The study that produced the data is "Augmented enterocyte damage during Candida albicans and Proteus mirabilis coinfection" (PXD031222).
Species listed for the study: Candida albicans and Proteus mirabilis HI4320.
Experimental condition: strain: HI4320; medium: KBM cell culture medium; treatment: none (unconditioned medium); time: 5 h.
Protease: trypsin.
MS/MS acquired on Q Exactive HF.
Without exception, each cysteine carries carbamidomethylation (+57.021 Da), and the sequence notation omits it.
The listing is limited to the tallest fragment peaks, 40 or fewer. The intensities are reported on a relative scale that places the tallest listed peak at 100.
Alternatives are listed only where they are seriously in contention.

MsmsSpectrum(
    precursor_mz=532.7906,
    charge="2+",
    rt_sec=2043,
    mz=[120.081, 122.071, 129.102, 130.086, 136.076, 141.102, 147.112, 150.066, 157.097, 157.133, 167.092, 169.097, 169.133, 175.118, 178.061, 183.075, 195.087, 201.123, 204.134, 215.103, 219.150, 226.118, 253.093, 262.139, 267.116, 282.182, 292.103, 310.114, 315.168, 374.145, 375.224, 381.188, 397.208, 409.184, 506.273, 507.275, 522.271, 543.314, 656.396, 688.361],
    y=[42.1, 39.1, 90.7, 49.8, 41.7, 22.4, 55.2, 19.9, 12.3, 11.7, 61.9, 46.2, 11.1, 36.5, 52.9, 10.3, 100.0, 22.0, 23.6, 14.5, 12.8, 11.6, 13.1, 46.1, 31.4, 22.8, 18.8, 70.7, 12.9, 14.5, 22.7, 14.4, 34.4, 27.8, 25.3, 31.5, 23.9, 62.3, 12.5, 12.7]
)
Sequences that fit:
* GHDVLPALDK (prob. 0.99)
Modifications: none
Molecular formula: C47H77N13O15
Monoisotopic mass: 1063.5662 Da
Intensity explained: 63%
Cleavages seen: 7 of 9
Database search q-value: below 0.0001
Order not fixed by the main ion series: G1-H2, P6-A7
Fragment annotation:
mz,ion
129.102,y1-H2O
130.086,y1-NH3
141.102,internal-PA-CO
147.112,y1
167.092,a2
169.097,internal-PA
195.087,b2
215.103,internal-DV
253.093,internal-HD
262.139,y2
282.182,internal-LPA
292.103,b3-H2O
310.114,b3
375.224,y3
381.188,a4
397.208,internal-PALD
409.184,b4
522.271,b5
543.314,y5
656.396,y6